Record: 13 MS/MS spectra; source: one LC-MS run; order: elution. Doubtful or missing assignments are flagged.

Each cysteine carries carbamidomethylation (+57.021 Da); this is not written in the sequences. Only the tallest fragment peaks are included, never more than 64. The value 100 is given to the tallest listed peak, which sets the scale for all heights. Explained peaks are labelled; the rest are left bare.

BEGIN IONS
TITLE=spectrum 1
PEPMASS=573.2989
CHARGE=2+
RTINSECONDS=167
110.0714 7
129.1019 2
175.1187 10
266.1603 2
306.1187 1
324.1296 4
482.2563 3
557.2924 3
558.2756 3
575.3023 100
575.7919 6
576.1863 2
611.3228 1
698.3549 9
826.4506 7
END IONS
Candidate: no peptide assigned

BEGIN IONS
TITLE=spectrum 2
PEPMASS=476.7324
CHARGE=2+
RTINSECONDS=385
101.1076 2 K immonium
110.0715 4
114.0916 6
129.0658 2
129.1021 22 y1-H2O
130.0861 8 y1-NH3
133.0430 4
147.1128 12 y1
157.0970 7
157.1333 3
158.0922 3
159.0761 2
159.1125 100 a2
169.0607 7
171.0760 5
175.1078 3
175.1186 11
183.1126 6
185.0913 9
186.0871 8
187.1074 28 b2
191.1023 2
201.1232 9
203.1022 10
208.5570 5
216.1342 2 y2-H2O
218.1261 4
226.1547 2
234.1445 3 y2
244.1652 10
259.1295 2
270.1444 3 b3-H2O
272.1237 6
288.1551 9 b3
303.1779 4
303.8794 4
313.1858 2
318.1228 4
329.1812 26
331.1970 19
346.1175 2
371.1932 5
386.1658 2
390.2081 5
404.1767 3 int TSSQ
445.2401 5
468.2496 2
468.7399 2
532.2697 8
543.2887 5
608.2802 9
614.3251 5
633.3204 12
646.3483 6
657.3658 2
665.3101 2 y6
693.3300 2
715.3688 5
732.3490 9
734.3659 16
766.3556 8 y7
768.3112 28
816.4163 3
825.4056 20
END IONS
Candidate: VSTSSQESK (possible, 50%)

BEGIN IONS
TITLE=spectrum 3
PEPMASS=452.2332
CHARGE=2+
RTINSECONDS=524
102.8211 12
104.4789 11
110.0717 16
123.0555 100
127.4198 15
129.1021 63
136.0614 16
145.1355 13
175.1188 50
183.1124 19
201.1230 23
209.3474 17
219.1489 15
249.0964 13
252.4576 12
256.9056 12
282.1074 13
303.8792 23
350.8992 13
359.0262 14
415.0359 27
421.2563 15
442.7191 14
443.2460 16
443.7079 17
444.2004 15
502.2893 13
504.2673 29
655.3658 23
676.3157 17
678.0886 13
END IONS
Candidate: unidentified

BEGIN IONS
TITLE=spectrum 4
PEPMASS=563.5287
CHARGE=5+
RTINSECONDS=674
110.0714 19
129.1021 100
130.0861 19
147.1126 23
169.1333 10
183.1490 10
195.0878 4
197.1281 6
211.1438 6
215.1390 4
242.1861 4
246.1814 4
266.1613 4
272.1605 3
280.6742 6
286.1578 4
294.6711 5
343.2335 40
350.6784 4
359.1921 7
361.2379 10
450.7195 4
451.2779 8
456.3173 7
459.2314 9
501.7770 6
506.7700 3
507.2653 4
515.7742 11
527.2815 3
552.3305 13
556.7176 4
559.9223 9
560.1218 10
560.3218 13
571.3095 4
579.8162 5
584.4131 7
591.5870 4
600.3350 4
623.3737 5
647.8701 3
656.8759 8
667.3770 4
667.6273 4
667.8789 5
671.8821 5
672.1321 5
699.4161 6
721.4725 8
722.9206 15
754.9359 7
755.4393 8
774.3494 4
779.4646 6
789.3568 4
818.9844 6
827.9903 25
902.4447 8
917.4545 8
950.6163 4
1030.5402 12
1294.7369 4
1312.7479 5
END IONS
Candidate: none found

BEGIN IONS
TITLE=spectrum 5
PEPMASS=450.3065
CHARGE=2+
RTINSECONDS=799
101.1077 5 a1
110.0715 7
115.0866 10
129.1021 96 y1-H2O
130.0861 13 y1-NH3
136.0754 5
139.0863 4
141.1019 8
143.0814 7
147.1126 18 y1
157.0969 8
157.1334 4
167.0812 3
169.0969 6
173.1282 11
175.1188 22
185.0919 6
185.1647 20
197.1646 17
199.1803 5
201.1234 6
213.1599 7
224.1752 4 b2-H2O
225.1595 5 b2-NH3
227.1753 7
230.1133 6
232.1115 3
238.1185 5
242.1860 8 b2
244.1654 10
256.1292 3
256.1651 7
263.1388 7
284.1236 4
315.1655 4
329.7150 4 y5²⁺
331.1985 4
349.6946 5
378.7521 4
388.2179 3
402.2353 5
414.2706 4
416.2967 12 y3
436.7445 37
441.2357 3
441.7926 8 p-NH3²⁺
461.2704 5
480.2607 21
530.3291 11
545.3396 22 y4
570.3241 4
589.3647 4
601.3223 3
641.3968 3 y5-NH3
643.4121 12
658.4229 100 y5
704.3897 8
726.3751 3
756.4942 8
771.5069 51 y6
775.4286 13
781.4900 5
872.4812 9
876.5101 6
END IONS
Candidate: KLLERLK (possible, 45%) or KIIELKR (possible, 40%) or KILRELK (unlikely, 5%)
More than one sequence is compatible with the scan.

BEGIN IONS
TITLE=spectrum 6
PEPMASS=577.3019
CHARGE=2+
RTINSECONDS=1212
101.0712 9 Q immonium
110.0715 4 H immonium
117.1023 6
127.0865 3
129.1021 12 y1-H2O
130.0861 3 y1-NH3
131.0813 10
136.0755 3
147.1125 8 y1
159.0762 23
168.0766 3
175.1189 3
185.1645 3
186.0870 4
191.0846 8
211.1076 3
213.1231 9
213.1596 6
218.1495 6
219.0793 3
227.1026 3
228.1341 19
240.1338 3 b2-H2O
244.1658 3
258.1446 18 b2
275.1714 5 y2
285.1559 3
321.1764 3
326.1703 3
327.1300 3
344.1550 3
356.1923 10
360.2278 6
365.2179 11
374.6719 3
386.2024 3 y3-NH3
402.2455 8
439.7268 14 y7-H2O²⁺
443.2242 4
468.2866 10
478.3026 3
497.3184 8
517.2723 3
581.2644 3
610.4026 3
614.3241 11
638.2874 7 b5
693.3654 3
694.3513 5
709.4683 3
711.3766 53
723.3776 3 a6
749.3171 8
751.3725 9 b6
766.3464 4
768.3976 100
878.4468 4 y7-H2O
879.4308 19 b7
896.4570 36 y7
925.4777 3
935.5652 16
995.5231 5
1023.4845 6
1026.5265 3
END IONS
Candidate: KEHNELQQK (likely, 70%)

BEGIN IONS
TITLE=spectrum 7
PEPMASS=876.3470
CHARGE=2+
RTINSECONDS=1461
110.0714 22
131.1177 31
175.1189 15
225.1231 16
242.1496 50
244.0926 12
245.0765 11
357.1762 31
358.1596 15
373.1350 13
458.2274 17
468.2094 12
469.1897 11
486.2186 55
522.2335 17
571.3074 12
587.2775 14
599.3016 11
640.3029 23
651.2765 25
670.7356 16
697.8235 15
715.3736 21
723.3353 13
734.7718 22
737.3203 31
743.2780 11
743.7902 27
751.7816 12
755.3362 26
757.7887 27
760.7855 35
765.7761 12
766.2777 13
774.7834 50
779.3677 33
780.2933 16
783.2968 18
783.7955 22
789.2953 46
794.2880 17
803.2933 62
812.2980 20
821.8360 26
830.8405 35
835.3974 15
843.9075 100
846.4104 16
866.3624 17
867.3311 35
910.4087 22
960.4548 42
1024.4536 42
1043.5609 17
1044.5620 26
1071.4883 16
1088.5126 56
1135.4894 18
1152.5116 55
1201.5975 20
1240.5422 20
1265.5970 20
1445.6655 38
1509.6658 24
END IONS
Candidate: unidentified
Part of the spectrum fits: LQDEIQNMKEEM[Oxidation]AR [z=2] - y1 175.1189, b2 242.1496, b3 357.1762, b4 486.2186, y4 522.2335, b5 599.3016, y5 651.2765, y6 779.3677, y7 910.4087, y8 1024.4536, y9 1152.5116, y10 1265.5970, y12 1509.6658

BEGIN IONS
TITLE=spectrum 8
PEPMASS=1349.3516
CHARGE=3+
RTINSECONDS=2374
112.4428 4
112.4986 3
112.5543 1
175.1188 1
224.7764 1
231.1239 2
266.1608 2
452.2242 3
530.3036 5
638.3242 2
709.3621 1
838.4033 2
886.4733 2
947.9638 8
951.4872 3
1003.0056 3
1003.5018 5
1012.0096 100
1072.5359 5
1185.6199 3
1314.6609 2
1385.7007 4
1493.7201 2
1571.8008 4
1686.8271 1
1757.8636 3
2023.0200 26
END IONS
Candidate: unassigned

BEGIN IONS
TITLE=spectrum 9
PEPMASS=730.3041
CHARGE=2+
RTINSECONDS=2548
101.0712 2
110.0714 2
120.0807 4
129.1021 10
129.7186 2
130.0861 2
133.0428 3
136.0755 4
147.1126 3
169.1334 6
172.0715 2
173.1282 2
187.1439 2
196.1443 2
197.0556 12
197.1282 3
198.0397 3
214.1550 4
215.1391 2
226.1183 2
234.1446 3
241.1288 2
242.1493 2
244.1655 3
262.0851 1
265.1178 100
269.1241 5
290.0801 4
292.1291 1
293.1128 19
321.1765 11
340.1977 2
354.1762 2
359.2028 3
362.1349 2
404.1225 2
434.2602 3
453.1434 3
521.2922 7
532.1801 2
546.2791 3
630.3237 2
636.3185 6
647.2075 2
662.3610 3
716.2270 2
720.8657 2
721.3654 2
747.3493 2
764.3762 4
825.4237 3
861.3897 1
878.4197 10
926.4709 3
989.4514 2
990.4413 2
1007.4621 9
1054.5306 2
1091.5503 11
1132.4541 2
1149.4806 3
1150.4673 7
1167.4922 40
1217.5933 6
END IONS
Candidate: none found

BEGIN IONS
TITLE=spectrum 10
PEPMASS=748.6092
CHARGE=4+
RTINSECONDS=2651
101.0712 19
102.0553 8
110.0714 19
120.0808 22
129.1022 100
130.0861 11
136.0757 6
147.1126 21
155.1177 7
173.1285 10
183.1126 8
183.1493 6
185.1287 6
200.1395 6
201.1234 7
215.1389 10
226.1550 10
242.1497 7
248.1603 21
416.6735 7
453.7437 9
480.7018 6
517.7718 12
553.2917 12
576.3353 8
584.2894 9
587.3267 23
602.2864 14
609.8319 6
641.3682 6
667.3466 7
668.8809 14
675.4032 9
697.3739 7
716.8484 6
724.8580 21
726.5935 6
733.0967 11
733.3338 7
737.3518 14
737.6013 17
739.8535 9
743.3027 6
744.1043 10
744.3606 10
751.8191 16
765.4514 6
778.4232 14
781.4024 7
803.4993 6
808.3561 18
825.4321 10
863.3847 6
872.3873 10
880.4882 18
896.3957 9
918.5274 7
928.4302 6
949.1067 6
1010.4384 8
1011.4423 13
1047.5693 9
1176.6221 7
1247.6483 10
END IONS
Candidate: unknown

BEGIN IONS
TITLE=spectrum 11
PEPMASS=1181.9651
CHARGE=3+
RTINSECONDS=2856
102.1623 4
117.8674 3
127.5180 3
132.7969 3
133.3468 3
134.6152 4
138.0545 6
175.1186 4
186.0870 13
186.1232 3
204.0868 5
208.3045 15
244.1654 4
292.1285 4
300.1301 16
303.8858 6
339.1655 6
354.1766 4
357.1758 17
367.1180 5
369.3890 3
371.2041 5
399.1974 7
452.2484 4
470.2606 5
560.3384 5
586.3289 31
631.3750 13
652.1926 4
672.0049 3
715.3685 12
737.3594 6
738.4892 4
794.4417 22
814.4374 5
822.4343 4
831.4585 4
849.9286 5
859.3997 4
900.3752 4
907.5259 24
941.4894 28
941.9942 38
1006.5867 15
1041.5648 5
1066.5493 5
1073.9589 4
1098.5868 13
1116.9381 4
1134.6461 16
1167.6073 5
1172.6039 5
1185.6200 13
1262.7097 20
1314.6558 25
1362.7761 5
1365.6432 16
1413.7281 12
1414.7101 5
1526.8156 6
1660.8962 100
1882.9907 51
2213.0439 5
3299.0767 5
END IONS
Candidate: unidentified

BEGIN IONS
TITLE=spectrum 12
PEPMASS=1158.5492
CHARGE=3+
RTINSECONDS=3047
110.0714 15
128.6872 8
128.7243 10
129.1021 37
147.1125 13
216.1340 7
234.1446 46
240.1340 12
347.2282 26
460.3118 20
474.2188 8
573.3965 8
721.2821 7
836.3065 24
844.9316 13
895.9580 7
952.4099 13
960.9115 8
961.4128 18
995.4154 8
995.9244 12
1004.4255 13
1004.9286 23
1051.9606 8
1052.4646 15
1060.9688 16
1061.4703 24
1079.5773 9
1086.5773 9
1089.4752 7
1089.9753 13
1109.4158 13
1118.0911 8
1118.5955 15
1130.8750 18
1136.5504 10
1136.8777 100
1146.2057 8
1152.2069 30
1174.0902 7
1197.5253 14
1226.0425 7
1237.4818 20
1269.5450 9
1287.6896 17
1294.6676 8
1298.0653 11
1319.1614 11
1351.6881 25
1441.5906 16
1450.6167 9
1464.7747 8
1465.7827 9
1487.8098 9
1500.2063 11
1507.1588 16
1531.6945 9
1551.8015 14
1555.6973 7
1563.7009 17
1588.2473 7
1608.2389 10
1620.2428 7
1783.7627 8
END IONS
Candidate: not identified

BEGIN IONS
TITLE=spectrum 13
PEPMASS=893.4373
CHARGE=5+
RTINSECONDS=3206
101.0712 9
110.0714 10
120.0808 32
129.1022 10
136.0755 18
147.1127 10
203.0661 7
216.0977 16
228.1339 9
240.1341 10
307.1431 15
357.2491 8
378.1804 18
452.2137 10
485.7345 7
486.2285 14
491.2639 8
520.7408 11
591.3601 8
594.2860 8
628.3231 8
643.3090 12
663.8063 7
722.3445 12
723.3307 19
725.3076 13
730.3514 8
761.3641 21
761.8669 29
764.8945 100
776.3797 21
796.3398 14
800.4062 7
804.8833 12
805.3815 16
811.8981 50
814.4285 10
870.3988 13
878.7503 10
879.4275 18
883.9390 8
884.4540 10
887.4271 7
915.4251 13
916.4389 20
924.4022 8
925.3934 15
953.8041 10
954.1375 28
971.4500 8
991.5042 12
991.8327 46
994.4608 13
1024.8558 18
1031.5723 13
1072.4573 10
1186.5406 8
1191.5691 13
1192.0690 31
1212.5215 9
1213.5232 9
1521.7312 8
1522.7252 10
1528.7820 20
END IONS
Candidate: unidentified

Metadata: organism=Homo sapiens. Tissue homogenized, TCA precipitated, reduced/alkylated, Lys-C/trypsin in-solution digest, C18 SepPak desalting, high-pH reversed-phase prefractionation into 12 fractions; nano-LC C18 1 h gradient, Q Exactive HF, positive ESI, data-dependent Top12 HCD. Experimental condition: material: right atrium biopsy; clinical group: mitral valve regurgitation; fraction: 4. Cleaved with trypsin. Ions fragmented via HCD.